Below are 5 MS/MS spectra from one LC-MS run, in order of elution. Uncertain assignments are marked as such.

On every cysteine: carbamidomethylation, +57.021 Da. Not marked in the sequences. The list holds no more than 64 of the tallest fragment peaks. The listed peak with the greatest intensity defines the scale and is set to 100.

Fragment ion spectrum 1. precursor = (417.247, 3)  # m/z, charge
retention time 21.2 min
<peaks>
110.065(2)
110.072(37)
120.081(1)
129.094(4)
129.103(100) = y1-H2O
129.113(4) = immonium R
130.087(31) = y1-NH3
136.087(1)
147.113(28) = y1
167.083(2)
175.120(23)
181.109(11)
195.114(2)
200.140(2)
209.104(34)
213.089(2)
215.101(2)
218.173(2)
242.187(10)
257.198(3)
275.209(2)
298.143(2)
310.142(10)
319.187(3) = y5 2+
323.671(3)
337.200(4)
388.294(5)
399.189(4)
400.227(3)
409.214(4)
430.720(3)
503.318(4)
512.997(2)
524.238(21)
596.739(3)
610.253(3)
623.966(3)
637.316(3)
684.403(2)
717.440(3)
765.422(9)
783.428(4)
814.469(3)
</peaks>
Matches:
  QIRSKIN(+0.98)VYK (confidence 35%)
  Q(+0.98)IRSKINVYK (confidence 20%)
The site of the modification is ambiguous.
Observed mass: 1248.719 Da

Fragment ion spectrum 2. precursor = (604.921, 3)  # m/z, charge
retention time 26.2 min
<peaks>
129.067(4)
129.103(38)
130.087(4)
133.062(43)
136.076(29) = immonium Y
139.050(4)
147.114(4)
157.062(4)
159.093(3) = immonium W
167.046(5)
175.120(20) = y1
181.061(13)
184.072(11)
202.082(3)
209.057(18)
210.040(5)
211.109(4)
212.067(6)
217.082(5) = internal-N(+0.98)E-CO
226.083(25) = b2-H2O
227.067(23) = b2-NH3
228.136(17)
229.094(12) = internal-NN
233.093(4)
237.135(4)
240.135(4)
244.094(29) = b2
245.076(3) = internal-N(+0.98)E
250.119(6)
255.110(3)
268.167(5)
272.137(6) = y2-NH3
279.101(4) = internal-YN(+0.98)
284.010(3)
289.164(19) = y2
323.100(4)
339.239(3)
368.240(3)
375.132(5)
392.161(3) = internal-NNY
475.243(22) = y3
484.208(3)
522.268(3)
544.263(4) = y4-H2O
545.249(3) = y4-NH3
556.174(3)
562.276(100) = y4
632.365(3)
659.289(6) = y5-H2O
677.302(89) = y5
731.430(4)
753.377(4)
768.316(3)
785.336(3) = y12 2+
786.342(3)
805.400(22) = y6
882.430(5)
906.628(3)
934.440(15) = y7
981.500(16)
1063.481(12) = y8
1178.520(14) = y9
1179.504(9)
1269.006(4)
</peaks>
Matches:
  DQNNYN(+0.98)EEKDSWNR (confidence 80%)
  DQNN(+0.98)YNEEKDSWNR (confidence 10%)
  DQN(+0.98)NYNEEKDSWNR (confidence 5%)
The site of the modification is ambiguous.
Species: Homo sapiens
Observed mass: 1811.741 Da

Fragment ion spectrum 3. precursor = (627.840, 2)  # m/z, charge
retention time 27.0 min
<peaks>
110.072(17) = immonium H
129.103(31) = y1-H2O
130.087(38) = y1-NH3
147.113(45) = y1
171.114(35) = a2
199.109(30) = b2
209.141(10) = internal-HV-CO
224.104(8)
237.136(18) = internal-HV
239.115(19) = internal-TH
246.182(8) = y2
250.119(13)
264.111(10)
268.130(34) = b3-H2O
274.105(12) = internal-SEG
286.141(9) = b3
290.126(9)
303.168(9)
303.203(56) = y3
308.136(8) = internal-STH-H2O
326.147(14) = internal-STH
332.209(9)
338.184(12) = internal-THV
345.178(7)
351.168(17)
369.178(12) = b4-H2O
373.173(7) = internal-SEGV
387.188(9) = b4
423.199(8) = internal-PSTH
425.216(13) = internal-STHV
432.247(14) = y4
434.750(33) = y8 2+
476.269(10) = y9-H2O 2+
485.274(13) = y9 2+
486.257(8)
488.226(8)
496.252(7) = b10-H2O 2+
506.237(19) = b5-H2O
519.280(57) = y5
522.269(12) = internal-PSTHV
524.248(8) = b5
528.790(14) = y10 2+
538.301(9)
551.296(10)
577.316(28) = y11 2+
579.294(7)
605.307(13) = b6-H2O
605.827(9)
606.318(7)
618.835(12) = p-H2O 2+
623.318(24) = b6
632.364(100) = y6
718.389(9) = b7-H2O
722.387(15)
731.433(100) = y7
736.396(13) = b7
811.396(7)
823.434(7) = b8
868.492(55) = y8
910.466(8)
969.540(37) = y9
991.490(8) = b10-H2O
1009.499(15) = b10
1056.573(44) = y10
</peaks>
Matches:
  TPSTHVLSEGVK (confidence 99%)
Molecular formula: C54H91N15O19
Share of listed intensity explained: 87%
Backbone bonds with an ion: 11 of 11
Species: Homo sapiens
Observed mass: 1253.665 Da
Order not shown by the fragments: none

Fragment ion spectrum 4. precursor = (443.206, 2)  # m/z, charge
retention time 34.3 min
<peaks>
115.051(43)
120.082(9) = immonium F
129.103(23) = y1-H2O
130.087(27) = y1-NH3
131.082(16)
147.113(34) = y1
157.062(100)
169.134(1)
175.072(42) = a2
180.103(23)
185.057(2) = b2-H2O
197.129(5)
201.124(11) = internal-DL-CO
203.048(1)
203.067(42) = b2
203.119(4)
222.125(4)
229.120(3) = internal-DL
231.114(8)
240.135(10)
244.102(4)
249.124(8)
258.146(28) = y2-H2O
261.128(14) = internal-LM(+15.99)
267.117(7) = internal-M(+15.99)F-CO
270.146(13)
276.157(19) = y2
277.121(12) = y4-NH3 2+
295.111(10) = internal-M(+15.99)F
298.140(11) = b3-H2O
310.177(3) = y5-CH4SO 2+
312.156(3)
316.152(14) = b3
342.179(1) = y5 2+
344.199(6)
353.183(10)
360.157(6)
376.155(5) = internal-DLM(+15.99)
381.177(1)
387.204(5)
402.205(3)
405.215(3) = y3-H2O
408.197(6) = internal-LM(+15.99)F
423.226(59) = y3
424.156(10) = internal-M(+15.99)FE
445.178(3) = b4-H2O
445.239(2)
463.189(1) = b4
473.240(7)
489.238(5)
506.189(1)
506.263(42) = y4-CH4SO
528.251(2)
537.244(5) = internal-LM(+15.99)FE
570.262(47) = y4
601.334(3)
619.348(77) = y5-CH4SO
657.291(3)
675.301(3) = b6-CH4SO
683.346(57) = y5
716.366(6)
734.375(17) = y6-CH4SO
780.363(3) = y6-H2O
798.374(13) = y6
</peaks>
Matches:
  SDLM(+15.99)FEK (confidence 99%)
Molecular formula: C38H60N8O14S
Share of listed intensity explained: 69%
Backbone bonds with an ion: 6 of 6
Species: Homo sapiens
Observed mass: 884.397 Da
Order not shown by the fragments: none

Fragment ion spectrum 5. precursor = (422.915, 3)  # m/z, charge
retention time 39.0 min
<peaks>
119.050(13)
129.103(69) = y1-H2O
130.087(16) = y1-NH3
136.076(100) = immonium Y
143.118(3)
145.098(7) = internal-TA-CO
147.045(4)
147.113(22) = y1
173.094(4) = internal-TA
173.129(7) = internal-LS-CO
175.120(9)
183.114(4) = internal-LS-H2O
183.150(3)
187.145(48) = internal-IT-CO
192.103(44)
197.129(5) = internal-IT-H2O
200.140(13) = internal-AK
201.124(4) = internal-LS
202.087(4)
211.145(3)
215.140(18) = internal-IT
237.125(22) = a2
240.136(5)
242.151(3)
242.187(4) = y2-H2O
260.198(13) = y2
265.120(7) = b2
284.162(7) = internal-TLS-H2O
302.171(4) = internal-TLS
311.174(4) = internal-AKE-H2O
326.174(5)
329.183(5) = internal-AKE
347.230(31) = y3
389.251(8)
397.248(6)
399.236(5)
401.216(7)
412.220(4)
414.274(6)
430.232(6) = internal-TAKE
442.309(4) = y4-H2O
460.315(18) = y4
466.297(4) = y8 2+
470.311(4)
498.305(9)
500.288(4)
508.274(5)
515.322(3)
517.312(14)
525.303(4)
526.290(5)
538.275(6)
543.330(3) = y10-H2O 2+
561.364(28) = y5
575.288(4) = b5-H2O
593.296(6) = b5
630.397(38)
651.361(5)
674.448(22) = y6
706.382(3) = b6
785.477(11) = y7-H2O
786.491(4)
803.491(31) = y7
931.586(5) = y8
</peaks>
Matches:
  YTAKEITLSLK (confidence 99%)
Molecular formula: C58H99N13O18
Share of listed intensity explained: 70%
Backbone bonds with an ion: 9 of 10
Species: Homo sapiens
Observed mass: 1265.723 Da
Order not shown by the fragments: Y1-T2

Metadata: Organism of origin: Homo sapiens. The digesting enzyme was trypsin. Fragmentation mode: HCD.